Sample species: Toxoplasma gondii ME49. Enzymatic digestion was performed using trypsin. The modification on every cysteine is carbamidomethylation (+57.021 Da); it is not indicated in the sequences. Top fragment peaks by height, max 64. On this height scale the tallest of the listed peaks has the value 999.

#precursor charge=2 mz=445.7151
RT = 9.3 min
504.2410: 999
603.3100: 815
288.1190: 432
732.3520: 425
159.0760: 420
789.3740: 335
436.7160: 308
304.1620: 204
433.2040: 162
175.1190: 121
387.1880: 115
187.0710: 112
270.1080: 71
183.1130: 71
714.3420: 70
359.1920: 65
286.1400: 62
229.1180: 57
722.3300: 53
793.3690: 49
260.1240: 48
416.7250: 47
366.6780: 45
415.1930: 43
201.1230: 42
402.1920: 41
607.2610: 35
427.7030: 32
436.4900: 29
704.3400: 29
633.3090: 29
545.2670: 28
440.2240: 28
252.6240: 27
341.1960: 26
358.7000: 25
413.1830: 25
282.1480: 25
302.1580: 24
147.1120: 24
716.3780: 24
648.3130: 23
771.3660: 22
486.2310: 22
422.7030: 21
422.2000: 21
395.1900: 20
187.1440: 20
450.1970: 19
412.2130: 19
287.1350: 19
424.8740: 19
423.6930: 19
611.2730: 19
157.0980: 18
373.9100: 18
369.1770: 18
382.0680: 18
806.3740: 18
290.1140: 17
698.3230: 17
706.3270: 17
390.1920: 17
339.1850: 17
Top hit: TGEVAEER (very strong, 99%)
Modifications: none
Formula: C35H59N11O16
Calculated mass: 889.4141 Da
Error: +1.7 ppm
Share of listed intensity explained: 79%
Organism: Toxoplasma gondii
Precursor neutral mass: 889.416 Da
Stretches of unproven order: none
Peak labels: y4 = 504.24; y5 = 603.31; b3 = 288.12; y6 = 732.35; b2 = 159.08; y7 = 789.37; y2 = 304.16; y3 = 433.20; y1 = 175.12; b4 = 387.19; internal GE = 187.07; b3-H2O = 270.11; y6-H2O = 714.34; a4 = 359.19; internal GEV = 286.14; internal EV = 229.12; a3 = 260.12; y6 2+ = 366.68; y3-H2O = 415.19; internal EV-CO = 201.12; y4 2+ = 252.62; y5 2+ = 302.16; y7-H2O = 771.37; y4-H2O = 486.23; y7 2+ = 395.19; y2-NH3 = 287.14; b4-H2O = 369.18